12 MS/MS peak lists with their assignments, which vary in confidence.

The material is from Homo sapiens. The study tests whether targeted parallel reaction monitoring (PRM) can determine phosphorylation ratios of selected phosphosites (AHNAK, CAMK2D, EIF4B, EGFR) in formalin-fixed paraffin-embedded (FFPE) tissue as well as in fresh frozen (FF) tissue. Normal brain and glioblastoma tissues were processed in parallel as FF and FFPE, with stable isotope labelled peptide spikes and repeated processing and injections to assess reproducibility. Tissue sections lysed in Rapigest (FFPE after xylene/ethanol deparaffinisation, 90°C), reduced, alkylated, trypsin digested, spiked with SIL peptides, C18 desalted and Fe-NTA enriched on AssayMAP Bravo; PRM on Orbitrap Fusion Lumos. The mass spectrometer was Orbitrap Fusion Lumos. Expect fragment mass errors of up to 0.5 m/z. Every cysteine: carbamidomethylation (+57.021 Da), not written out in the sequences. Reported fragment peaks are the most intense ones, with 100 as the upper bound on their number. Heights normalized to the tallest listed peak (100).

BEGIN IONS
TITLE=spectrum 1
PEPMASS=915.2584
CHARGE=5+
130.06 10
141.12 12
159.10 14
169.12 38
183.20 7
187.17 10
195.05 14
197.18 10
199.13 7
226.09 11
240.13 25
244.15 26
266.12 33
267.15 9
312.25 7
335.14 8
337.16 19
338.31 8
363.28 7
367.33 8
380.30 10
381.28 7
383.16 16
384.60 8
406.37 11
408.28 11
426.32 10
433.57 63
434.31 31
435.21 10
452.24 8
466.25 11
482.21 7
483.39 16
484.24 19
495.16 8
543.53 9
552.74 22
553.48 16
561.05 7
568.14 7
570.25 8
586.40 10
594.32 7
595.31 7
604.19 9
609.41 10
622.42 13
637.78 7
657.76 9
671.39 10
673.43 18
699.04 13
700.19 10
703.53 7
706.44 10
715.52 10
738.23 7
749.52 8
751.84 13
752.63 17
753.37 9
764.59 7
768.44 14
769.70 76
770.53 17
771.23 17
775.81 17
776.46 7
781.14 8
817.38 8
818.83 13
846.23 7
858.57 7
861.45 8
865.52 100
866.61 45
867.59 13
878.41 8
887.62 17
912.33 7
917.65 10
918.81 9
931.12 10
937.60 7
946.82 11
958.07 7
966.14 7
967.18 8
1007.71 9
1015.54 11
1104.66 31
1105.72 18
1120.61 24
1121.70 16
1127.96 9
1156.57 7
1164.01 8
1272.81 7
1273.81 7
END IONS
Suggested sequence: none found

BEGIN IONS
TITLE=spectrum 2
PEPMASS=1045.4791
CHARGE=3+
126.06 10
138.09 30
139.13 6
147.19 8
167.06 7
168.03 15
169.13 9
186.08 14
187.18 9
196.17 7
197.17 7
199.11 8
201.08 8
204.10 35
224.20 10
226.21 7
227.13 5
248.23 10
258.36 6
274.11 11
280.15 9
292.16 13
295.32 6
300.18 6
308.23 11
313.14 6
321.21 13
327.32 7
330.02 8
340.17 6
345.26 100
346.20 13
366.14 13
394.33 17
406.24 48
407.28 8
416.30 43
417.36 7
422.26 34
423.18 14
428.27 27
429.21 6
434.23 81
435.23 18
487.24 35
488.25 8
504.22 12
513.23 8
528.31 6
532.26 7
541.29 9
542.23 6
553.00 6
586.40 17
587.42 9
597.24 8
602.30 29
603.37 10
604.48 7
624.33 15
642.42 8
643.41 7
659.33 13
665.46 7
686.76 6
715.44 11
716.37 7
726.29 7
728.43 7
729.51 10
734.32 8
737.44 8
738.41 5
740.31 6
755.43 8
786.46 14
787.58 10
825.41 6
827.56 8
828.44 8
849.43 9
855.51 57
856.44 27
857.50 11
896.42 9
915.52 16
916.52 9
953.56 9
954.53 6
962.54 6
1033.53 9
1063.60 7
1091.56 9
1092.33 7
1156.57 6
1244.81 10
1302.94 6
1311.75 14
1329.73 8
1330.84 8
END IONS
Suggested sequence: GS(ph)PPLPAGPVPSQDITLS(ph)SEEEAEVAAPTK
Confidence: 40%
Competing matches: GS(ph)PPLPAGPVPSQDITLSS(ph)EEEAEVAAPTK (30%); GS(ph)PPLPAGPVPS(ph)QDITLSSEEEAEVAAPTK (15%); GS(ph)PPLPAGPVPSQDIT(ph)LSSEEEAEVAAPTK (5%)
Source protein: Rab-like protein 6 (RABL6, Q3YEC7)
Fragment assignments (best match): y1 147.19, b3-H3PO4 224.20, y2 248.23, b4-H3PO4 321.21, y3-H2O 327.32, y3 345.26, y4 416.30, y4 isotope 417.36, b5-H3PO4 434.23, b5-H3PO4 isotope 435.23, y5 487.24, y5 isotope 488.25, a5 504.22, b5 532.26, y6 586.40, b7-H3PO4 602.30, b7-H3PO4 isotope 603.37, b8-H3PO4 659.33, y13-H3PO4^2+ 665.46, y7 715.44, y8 786.46, b10-H3PO4 855.51, b10-H3PO4 isotope 856.44, y9 915.52, y9 isotope 916.52, b10 953.56, b10 isotope 954.53, y20^2+ 1091.56, y11-NH3 1156.57, y24-H2O^2+ 1244.81, y13-H3PO4 1329.73, y13-H3PO4 isotope 1330.84

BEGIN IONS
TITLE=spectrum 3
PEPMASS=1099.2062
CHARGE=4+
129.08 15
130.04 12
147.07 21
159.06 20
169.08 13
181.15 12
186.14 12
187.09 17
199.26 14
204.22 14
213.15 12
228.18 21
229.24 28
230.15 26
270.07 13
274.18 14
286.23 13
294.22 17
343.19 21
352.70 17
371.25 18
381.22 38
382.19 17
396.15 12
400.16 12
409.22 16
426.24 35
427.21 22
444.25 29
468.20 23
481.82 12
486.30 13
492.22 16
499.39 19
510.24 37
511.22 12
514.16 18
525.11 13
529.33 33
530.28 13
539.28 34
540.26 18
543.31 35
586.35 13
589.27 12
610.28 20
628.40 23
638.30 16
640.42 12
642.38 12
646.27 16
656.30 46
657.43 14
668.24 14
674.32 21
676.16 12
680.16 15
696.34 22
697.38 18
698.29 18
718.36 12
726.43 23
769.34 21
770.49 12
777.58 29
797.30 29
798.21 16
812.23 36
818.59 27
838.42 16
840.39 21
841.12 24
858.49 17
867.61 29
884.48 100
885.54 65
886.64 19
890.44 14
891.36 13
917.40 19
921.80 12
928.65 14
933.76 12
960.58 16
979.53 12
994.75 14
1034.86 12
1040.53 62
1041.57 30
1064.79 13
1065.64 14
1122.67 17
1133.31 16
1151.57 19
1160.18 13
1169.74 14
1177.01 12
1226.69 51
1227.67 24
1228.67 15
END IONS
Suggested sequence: ETGTDGILAGSQEHDPGQGSSS(ph)PEQAGS(ph)PTEGEGVSTWESFK
Confidence: 25%
Competing matches: ETGTDGILAGS(ph)QEHDPGQGSSSPEQAGS(ph)PTEGEGVSTWESFK (10%); ETGTDGILAGSQEHDPGQGS(ph)SSPEQAGS(ph)PTEGEGVSTWESFK (10%); ETGTDGILAGSQEHDPGQGSS(ph)SPEQAGS(ph)PTEGEGVSTWESFK (5%)
Fragment assignments (best match): y1-H2O 129.08, y1 147.07, immonium W 159.06, b2-H2O 213.15, b3-H2O 270.07, y2 294.22, y3 381.22, y4-H2O or y8^2+ 492.22, y4 510.24, y4 isotope 511.22, b6-H2O 543.31, a7 646.27, b7-H2O 656.30, b7-H2O isotope 657.43, b7 674.32, y5 696.34, b8-H2O 769.34, b8-H2O isotope 770.49, y6 797.30, y6 isotope 798.21, b9-H2O or y16-H3PO4^2+ 840.39, b9 858.49, y7 884.48, y7 isotope 885.54, y9 1040.53, y9 isotope 1041.57, y10-H2O 1151.57, y11 1226.69, y11 isotope 1227.67

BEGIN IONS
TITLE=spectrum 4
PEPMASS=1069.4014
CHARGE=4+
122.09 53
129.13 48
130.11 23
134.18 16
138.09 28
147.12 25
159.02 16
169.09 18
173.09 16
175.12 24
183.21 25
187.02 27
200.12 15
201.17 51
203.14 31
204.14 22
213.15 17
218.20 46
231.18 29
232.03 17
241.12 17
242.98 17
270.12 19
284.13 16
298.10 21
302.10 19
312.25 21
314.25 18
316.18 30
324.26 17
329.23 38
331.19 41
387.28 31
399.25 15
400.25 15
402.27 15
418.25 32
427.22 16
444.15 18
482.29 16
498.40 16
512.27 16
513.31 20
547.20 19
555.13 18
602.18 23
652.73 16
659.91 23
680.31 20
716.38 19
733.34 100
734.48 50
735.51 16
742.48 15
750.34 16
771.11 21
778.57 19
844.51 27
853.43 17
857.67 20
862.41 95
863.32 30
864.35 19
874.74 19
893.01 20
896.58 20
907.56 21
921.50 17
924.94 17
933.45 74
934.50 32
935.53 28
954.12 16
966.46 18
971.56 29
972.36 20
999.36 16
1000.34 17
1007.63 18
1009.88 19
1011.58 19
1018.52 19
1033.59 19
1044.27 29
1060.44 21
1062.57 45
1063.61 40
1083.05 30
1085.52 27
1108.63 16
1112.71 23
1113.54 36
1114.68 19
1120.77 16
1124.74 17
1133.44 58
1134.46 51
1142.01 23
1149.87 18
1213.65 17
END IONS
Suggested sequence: unidentified

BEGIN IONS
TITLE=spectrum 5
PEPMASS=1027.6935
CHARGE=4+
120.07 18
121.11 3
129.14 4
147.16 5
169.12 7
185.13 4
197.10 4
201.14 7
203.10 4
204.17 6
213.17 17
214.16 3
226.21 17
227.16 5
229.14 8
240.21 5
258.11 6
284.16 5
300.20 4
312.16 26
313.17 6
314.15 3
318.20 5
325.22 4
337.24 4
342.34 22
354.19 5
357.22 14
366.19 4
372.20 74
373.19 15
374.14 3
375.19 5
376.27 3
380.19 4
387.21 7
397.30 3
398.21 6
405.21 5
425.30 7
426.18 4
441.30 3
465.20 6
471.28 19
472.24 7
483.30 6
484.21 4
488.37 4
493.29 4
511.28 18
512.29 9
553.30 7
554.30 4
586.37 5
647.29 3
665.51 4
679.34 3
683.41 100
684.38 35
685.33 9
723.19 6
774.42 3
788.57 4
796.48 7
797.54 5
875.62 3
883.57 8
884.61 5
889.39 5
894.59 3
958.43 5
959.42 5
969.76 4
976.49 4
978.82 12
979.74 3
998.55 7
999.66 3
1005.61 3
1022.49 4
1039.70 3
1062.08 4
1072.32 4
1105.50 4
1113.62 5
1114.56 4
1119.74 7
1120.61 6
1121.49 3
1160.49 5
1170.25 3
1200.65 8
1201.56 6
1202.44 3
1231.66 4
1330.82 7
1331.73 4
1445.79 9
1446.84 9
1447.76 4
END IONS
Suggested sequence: VEQPVPDHSELVEDSS(ph)PDS(ph)EPVDLFSDDSIPDVPQK
Confidence: 40%
Competing matches: VEQPVPDHSELVEDS(ph)S(ph)PDSEPVDLFSDDSIPDVPQK (35%); VEQPVPDHSELVEDS(ph)SPDS(ph)EPVDLFSDDSIPDVPQK (10%); VEQPVPDHS(ph)ELVEDSS(ph)PDSEPVDLFSDDSIPDVPQK (5%)
Source protein: Reticulon-4 (RTN4, Q9NQC3)
Fragment assignments (best match): immonium F 120.07, y1 147.16, a2 201.14, b2 229.14, y6^2+ 342.34, b3 357.22, y3 372.20, y3 isotope 373.19, y4 471.28, y4 isotope 472.24, b5 553.30, y5 586.37, y6 683.41, y6 isotope 684.38, y7 796.48, y8 883.57, y8 isotope 884.61, y9 998.55, y9 isotope 999.66, y10 1113.62, y10 isotope 1114.56, y11 1200.65, y11 isotope 1201.56, b11 1231.66, b25-H2O^2+ 1445.79, y26-H3PO4^2+ 1446.84

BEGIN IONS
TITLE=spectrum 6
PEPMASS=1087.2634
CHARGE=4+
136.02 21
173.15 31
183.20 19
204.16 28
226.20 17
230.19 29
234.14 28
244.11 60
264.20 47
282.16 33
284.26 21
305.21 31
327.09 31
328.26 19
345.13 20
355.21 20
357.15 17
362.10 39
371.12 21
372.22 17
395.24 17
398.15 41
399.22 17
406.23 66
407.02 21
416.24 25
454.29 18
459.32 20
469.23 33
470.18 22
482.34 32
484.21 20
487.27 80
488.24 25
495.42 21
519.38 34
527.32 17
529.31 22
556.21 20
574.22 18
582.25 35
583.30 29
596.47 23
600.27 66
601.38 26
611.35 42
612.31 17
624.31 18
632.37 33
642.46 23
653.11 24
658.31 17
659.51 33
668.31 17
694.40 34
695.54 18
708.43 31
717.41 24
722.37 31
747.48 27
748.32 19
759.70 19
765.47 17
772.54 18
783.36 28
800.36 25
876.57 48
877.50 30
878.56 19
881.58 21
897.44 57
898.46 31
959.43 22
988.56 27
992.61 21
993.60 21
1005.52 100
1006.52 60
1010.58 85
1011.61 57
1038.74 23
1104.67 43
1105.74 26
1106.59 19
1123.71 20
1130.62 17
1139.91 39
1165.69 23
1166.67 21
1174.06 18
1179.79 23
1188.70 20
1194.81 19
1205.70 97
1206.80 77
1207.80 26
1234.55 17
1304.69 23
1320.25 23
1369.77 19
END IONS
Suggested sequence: DQTAALPLAAEETANLPPS(ph)PPPS(ph)PASEQTVTVEEDLLTASK
Confidence: 45%
Competing matches: DQTAALPLAAEET(ph)ANLPPSPPPS(ph)PASEQTVTVEEDLLTASK (10%); DQTAALPLAAEETANLPPSPPPS(ph)PAS(ph)EQTVTVEEDLLTASK (10%); DQTAALPLAAEET(ph)ANLPPS(ph)PPPSPASEQTVTVEEDLLTASK (10%)
Fragment assignments (best match): y2 234.14, b2 244.11, y3 305.21, b3 345.13, b4-H2O 398.15, y4 406.23, b4 416.24, b5-H2O 469.23, b5 487.27, b5 isotope 488.24, y5 519.38, b6 600.27, b6 isotope 601.38, y6 632.37, y12^2+ 653.11, y7 747.48, y8 876.57, y8 isotope 877.50, b9 881.58, y9-NH3 988.56, y9 1005.52, y9 isotope 1006.52, y10 1104.67, y10 isotope 1105.74, y21^2+ or y22-H3PO4^2+ 1139.91, y22^2+ 1188.70, y11 1205.70, y11 isotope 1206.80, y12 1304.69

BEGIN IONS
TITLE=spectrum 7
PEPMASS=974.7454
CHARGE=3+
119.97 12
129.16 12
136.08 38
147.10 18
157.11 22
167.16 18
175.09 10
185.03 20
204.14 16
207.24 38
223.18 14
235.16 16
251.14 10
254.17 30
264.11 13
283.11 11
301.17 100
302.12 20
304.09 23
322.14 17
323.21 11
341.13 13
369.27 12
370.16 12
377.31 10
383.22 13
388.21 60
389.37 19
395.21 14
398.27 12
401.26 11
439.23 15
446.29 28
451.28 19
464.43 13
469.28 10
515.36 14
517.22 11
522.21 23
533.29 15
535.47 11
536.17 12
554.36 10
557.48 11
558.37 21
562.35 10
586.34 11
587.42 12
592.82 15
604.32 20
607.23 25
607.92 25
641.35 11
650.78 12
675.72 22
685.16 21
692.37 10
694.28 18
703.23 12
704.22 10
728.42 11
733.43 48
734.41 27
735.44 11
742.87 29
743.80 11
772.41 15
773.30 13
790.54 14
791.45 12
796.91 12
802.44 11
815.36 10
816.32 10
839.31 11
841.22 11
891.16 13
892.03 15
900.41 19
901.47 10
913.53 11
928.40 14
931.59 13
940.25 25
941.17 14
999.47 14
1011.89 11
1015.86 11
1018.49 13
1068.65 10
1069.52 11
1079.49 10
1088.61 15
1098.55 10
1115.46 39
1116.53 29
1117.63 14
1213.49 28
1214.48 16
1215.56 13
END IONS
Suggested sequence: AYSYFASSS(ph)PPLSPSSPSES(ph)PTFSPGK
Confidence: 60%
Competing matches: AYSYFASSSPPLS(ph)PSSPSES(ph)PTFSPGK (20%); AYSYFASS(ph)SPPLSPSSPSES(ph)PTFSPGK (5%)
Source protein: Protein bassoon (BSN, Q9UPA5)
Fragment assignments (best match): immonium Y 136.08, y1 147.10, y2 204.14, a2 207.24, b2 235.16, y3 301.17, b3-H2O 304.09, b3 322.14, y4 388.21, y4 isotope 389.37, a5 604.32, y13^2+ 694.28, b6 703.23, y7 733.43, y7 isotope 734.41, y14^2+ 742.87, y8-H3PO4 802.44, y8 900.41, y8 isotope 901.47, b19^2+ 1011.89, y10-H3PO4 1018.49, y11-H3PO4 1115.46, y11 1213.49, y11 isotope 1214.48

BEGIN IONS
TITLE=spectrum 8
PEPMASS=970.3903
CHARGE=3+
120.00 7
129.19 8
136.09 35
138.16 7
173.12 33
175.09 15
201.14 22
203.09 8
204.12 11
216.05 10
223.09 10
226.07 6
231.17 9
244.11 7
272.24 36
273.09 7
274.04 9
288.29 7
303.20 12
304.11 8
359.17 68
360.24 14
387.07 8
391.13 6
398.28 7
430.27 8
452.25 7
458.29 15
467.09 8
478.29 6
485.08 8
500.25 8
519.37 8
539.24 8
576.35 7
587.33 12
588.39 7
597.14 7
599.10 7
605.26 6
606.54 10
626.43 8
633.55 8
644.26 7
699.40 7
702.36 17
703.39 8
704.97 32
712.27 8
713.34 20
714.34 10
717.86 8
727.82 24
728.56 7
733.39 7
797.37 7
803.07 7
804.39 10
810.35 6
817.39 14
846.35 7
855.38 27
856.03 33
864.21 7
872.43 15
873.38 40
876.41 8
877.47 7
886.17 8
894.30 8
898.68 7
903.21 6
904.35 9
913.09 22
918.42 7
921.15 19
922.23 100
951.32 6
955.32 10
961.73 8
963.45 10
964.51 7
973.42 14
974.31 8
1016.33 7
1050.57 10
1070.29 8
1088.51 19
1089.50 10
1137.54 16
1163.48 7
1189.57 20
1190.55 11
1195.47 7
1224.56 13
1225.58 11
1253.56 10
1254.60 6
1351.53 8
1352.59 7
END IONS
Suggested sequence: SISQSSTDSYSSAASYTDS(ph)SDDEVSPR
Confidence: 55%
Competing matches: SISQSSTDSYSSAASYTDSS(ph)DDEVSPR (20%); SISQS(ph)STDSYSSAASYTDSSDDEVSPR (5%)
Fragment assignments (best match): immonium Y 136.09, a2 173.12, y1 175.09, b2 201.14, y2 272.24, b3 288.29, y3 359.17, y3 isotope 360.24, b4-H2O 398.28, y4 458.29, y5 587.33, y11^2+ 644.26, y6 702.36, y6 isotope 703.39, y7 817.39, b9-NH3 876.41, y8 904.35, y17-H2O^2+ 918.42, y9-H3PO4 973.42, y9-H3PO4 isotope 974.31, y10-H3PO4 1088.51, y10-H3PO4 isotope 1089.50, y11-H3PO4 1189.57, y11-H3PO4 isotope 1190.55

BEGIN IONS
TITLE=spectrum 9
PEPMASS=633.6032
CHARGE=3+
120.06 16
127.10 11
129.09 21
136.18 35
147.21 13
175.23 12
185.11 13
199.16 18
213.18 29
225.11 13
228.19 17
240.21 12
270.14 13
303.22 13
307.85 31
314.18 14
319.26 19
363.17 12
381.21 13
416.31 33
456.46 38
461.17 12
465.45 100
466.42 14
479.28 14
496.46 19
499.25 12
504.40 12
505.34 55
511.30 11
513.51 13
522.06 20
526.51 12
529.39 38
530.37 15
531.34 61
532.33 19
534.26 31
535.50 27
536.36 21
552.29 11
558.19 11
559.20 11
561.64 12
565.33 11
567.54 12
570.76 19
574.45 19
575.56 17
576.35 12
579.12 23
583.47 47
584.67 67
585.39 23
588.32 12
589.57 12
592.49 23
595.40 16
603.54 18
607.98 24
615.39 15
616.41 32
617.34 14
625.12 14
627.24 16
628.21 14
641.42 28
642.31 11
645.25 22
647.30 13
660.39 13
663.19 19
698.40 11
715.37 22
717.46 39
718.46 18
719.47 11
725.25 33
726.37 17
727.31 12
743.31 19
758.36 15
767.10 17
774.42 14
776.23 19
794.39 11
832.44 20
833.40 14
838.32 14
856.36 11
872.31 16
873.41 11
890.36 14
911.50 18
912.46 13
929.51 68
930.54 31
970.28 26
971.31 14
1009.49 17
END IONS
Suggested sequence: SHS(ph)S(ph)PSLNPDTSPITAK
Confidence: 35%
Competing matches: S(ph)HSS(ph)PSLNPDTSPITAK (30%); SHSS(ph)PS(ph)LNPDTSPITAK (15%); S(ph)HS(ph)SPSLNPDTSPITAK (10%)
Source protein: PH and SEC7 domain-containing protein 3 (PSD3, Q9NYI0)
Fragment assignments (best match): y1-H2O 129.09, y1 147.21, b2 225.11, y3 319.26, b4-H3PO4 461.17, y9^2+ 465.45, y5 529.39, y5 isotope 530.37, b9^2+ 534.26, b5-H3PO4 558.19, b4 559.20, y11^2+ 579.12, y6 616.41, y6 isotope 617.34, b6-H3PO4 645.25, y7 717.46, y7 isotope 718.46, b6-H2O or b13-H2O^2+ 725.25, b6 743.31, b7-H3PO4 758.36, y8 832.44, b7-H2O or y15^2+ 838.32, b7 856.36, y9 929.51, y9 isotope 930.54, b8 970.28, b8 isotope 971.31

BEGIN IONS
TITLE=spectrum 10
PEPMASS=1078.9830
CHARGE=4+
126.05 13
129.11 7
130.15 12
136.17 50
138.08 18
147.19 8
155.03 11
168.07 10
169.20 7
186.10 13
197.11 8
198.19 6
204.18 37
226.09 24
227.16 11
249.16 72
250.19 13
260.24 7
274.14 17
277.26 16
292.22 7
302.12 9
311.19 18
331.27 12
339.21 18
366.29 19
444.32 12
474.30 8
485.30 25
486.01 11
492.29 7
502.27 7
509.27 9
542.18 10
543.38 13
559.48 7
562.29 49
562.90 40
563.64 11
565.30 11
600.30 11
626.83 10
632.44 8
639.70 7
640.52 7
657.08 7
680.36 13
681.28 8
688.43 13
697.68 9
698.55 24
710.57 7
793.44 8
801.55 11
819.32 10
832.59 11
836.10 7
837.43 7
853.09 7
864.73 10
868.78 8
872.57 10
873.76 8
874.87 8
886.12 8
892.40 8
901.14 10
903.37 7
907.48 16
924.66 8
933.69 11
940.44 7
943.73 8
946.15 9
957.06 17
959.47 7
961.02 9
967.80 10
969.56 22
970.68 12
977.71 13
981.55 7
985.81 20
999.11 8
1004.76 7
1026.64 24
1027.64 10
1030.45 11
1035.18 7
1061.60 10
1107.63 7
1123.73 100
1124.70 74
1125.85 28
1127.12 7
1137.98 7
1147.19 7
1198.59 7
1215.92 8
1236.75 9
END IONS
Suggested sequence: YLPGAITS(ph)PDEHILT(ph)PDSSFS(ph)KS(ph)PESLPGPALEDIAIK
Confidence: 10%
Competing matches: YLPGAITS(ph)PDEHILT(ph)PDSS(ph)FSKS(ph)PESLPGPALEDIAIK (5%); YLPGAITS(ph)PDEHILT(ph)PDSSFSKS(ph)PES(ph)LPGPALEDIAIK (5%); YLPGAITS(ph)PDEHILT(ph)PDS(ph)SFSKS(ph)PESLPGPALEDIAIK (5%)
Fragment assignments (best match): y1-H2O 129.11, immonium Y 136.17, y1 147.19, a2 249.16, y2 260.24, b2 277.26, y3 331.27, y4 444.32, b5 502.27, y5 559.48, y11^2+ 562.29, b12-H3PO4^2+ 632.44, y6 688.43, y7 801.55, b15-H3PO4^2+ 836.10, y8 872.57, b16^2+ 933.69, y9 969.56, y9 isotope 970.68, b18-H3PO4^2+ 985.81, y10 1026.64, y10 isotope 1027.64, y11 1123.73, y11 isotope 1124.70, y12 1236.75

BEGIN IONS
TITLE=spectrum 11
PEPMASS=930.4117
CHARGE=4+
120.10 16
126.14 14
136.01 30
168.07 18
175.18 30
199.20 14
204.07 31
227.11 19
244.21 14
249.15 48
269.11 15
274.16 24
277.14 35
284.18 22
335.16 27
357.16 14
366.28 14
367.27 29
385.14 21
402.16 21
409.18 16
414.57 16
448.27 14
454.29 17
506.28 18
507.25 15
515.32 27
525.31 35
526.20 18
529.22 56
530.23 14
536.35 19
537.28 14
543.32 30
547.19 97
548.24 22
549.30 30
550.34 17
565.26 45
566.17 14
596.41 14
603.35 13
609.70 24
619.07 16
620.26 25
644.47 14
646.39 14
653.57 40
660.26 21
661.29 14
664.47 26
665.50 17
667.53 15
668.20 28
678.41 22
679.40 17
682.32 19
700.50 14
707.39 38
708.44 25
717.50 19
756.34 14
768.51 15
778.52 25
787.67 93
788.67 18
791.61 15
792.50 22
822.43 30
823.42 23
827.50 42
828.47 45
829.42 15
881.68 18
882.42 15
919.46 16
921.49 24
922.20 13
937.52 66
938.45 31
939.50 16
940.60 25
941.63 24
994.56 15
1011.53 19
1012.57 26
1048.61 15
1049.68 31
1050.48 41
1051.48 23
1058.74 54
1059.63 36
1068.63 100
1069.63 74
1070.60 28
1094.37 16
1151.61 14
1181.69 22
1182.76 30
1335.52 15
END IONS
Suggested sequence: no reliable match

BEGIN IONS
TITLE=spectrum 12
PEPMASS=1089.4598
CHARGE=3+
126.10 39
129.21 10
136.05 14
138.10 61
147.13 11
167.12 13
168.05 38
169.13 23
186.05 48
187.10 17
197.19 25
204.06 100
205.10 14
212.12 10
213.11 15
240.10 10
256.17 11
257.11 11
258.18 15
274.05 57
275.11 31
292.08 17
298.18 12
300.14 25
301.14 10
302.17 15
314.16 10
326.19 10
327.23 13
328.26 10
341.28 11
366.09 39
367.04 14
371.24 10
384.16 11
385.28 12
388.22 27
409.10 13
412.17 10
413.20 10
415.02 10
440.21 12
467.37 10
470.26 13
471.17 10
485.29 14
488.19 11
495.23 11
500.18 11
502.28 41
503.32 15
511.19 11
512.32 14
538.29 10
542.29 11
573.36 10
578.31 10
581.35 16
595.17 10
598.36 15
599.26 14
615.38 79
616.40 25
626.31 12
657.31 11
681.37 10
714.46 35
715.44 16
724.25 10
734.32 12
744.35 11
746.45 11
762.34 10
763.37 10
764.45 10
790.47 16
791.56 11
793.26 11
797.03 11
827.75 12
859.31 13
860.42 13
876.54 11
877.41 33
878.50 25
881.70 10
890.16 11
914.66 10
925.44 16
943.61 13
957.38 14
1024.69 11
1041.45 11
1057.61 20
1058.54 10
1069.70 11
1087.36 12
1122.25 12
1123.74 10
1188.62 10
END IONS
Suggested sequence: SPDLGEYDPLTQADS(ph)DES(ph)EDDLVLNLQK
Confidence: 50%
Competing matches: SPDLGEYDPLT(ph)QADS(ph)DESEDDLVLNLQK (25%); SPDLGEYDPLT(ph)QADSDES(ph)EDDLVLNLQK (25%)
Source protein: Protein FAM234B (FAM234B, A2RU67)
Fragment assignments (best match): immonium Y 136.05, y2^2+ 138.10, y1 147.13, b2-H2O 167.12, y2-H2O 257.11, y2-NH3 258.18, b3 300.14, y3-NH3 371.24, y3 388.22, b5 470.26, y4-NH3 485.29, y4 502.28, y4 isotope 503.32, y5-NH3 598.36, y5 615.38, y5 isotope 616.40, y6 714.46, y6 isotope 715.44, a7 734.32, b7-H2O 744.35, b7 762.34, b8-H2O 859.31, b8 877.41, y9 1057.61, y9 isotope 1058.54, b11 1188.62